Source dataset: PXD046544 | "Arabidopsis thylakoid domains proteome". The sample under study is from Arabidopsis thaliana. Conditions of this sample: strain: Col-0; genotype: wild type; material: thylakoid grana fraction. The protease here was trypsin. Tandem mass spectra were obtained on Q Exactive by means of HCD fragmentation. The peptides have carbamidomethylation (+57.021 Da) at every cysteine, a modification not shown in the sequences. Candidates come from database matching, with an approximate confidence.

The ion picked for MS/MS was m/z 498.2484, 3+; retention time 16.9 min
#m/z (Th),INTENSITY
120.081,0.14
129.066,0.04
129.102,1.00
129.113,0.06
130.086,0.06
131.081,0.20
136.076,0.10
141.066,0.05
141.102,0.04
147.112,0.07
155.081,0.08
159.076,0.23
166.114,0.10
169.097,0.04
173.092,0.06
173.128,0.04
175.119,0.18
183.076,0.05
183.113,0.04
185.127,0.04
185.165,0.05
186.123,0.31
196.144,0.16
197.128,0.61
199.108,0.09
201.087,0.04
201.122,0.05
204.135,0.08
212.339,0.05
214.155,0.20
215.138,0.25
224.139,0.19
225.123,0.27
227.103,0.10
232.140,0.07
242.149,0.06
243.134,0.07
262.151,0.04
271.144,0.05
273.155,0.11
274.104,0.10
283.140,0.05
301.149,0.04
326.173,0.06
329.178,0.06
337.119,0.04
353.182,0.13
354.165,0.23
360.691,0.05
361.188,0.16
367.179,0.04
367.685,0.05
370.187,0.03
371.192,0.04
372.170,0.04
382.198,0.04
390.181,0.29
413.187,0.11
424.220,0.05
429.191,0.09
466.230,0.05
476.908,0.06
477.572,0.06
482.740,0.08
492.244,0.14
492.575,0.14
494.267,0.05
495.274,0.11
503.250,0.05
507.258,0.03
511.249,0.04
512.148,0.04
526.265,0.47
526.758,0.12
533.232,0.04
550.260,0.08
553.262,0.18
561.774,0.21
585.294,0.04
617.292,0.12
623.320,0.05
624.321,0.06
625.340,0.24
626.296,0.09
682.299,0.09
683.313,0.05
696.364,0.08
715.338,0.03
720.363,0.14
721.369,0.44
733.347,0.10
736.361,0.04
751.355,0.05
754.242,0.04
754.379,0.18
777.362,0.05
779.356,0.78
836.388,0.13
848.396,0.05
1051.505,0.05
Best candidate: QLEASGKPESFS(+27.99)GK
Reliability: 80%
Runners-up: QLEASGKPES(+27.99)FSGK (10%); anything else (10%)
Localization is not certain.
Fragment annotation (top candidate): 120.081: F immonium; 129.102: y1-H2O; 130.086: y1-NH3; 147.112: y1; 186.123: y2-H2O; 204.135: y2; 214.155: a2; 224.139: b2-H2O; 225.123: b2-NH3; 242.149: b2; 273.155: int(SGK); 301.149: y3-H2O; 353.182: b3-H2O; 354.165: b3-NH3; 371.192: b3; 390.181: y7^2; 424.220: b4-H2O; 466.230: y4; 482.740: y9^2; 492.244: prec-H2O^3; 492.575: prec-NH3^3; 511.249: b5-H2O; 553.262: y5; 561.774: y11^2; 617.292: y12-H2O^2; 626.296: y12^2; 682.299: y6; 696.364: b7-H2O; 779.356: y7; 1051.505: y10